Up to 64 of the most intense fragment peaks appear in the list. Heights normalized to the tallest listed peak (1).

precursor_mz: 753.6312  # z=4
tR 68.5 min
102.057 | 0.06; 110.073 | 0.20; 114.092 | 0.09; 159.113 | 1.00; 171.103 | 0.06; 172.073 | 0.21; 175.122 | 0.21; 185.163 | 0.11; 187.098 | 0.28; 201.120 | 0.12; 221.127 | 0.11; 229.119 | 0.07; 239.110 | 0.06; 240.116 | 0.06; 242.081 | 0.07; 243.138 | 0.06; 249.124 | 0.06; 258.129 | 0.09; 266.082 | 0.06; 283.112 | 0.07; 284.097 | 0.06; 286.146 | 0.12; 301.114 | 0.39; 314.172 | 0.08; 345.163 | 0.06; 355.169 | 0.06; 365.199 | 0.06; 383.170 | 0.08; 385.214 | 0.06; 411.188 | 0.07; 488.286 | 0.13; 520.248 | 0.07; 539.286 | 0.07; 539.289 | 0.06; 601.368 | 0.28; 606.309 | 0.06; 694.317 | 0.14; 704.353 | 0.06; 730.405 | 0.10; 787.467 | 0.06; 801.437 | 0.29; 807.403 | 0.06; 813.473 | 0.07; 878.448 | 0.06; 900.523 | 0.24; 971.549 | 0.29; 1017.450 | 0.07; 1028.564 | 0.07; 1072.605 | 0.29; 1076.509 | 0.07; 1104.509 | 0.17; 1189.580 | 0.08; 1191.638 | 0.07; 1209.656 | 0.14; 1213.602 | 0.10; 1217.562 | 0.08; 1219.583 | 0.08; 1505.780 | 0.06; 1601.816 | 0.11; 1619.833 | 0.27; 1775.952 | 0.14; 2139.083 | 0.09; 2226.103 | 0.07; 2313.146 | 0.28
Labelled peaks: 175.122 (y1 +R), 488.286 (y4 +AIE), 601.368 (y5 +L), 730.405 (y6 +E), 801.437 (y7 +A), 900.523 (y8 +V), 971.549 (y9 +A), 1072.605 (y10 +T), 1209.656 (y11 +H), 1619.833 (y15), 1775.952 (y16 +R), 2139.083 (y19 +TFD), 2226.103 (y20 +S), 2313.146 (y21 +S), 1213.602 (y22^2 +I), 286.146 (y2-18), 1191.638 (y11-18), 704.353 (y13-18^2), 1505.780 (y14-17), 1601.816 (y15-18), 1104.509 (b11-17), 159.113 (a2), 172.073 (internal NG), 221.127 (internal TF-28), 229.119 (internal EV), 249.124 (internal TF), 301.114 (internal NGE), 314.172 (internal AEL), 411.188 (internal PPSE), 520.248 (internal TFDR), 110.073 (H immonium)
Top hit: SVNGEVISSTFDRPPSEHTAVAELAIER
Probability correct: 99%
Calculated monoisotopic mass: 3010.4996 Da
Share of listed intensity explained: 69%
Backbone bonds with an ion: 15 of 27
From protein: Transcription termination factor Rho (rho, Q8NR58)
Position in protein: 552-579
Organism: Corynebacterium glutamicum

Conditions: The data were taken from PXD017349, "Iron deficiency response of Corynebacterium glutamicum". The material is from Corynebacterium glutamicum ATCC 13032. Recorded for this sample: strain: ATCC 13032; genotype: wild type; material: cells; medium: glucose minimal medium; time: late exponential phase; treatment: regular iron; dose: 36 µM iron. Digestion was done with trypsin. Acquired on TripleTOF 6600.